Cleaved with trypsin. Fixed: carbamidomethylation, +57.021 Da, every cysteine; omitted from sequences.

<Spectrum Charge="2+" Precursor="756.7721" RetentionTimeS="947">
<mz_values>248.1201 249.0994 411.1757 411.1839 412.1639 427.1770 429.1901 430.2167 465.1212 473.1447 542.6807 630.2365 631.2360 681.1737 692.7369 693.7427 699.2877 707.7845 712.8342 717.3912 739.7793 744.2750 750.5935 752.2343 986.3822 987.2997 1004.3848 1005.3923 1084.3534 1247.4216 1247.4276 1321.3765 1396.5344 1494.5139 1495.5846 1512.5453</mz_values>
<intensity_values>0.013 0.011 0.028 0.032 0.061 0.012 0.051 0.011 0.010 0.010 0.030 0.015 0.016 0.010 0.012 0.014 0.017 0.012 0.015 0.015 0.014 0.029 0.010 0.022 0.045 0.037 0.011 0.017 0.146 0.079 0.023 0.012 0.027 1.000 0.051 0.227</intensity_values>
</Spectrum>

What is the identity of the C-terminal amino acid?
R = arginine.

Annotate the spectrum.
630.24	y4
744.28	y6
987.30	y7
1084.35	y8
542.68	y8++
1247.42	y9
692.74	y10++
429.19	b3
249.10	b2-NH3
411.18	b3-H2O
412.16	b3-NH3
752.23	b5-NH3
1321.38	b10-NH3
707.78	precursor-H3PO4++
1512.55	precursor

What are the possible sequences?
{"QHYPY[+79.9663]GGPY[+79.9663]DR": "firm"}

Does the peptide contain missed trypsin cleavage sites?
No, none.